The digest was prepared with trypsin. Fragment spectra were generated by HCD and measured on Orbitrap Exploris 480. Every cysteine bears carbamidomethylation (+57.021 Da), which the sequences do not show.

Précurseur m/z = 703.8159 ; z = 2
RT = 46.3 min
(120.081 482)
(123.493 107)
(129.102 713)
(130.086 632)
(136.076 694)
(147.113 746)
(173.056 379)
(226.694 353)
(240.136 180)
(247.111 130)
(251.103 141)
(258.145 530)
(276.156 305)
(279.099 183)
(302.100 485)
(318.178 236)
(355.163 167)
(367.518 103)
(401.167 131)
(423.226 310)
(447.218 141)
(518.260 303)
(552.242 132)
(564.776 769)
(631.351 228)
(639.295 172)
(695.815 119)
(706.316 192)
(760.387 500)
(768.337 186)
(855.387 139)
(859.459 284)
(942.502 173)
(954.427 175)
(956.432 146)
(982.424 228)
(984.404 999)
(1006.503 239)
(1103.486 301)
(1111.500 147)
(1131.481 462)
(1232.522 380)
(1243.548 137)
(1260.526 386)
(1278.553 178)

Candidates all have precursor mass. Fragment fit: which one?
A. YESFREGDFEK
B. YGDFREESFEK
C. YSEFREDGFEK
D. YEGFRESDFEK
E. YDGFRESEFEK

E fits best.

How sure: 99%
Peak identities:
b8	984.404
y9^2	564.776
y1	147.113
y1-H2O	129.102
immonium Y	136.076
y1-NH3	130.086
y2-H2O	258.145
immonium F	120.081
b9	1131.481
b10	1260.526
a10	1232.522
y3	423.226
y2	276.156
a9	1103.486
b6	768.337
b2	279.099
b5	639.295
y9-NH3	1111.500
a2	251.103
y10	1243.548
Likely co-fragmented peptide: GDEVM(ox)VELAENGK, charge 2, m/z 703.83; its peaks: b2 173.056, b3 302.100, y3 318.178, b4 401.167, y5 518.260, y7 760.387, y8 859.459